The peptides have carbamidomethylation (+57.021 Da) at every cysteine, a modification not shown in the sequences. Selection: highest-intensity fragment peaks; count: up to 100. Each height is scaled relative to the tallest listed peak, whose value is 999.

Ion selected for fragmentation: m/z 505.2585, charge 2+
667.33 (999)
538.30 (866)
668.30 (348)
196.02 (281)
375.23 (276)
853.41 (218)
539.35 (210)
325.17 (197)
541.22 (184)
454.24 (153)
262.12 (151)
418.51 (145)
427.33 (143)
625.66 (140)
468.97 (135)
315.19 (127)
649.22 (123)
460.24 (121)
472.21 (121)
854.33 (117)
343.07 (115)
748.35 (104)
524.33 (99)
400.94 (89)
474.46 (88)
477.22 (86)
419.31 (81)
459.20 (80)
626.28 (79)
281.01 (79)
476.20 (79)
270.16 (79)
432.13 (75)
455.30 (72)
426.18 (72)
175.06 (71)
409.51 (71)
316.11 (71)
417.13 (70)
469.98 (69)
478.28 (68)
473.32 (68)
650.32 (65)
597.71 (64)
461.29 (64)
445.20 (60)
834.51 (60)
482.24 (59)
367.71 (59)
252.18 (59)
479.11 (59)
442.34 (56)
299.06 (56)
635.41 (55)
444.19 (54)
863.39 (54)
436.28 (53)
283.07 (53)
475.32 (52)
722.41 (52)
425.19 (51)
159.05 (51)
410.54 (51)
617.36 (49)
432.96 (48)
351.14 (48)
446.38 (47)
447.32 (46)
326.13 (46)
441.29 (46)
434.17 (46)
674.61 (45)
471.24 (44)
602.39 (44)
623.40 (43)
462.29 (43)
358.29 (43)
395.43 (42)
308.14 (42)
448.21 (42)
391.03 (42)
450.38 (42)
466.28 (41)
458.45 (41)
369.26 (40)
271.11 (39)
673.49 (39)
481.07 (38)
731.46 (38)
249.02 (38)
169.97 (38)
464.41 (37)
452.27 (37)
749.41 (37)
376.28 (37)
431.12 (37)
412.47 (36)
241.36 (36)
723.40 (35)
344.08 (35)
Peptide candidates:
- [Formyl]-KWEYLSR [0.80]
- K[Formyl]WEYLSR [0.05]
Too few site-determining ions to place the modification firmly.
From protein: Uncharacterized protein (TCDM_06825, V5BFQ6); Protein positions: 148-154; Species: Trypanosoma cruzi; Measured neutral mass: 1008.502 Da
What each peak is (first sequence):
667.33	y_5
538.30	y_4
668.30	y_5 iso1
375.23	y_3
853.41	y_6
539.35	y_4 iso1
325.17	b_2-H2O
454.24	b_3-H2O
262.12	y_2
427.33	y_6^2
315.19	a_2
472.21	b_3
854.33	y_6 iso1
343.07	b_2
748.35	b_5
175.06	y_1
444.19	a_3
159.05	imm W
617.36	b_4-H2O
749.41	b_5 iso1
376.28	y_3 iso1

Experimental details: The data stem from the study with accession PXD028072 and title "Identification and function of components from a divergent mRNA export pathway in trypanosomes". Sample species: Trypanosoma cruzi Dm28c. Experimental condition: strain: Dm28c; treatment: pull-down bait TcSub2. Digestion enzyme: trypsin. The measurements were made on LTQ Orbitrap XL ETD. Fragment m/z values are accurate only to about 0.5.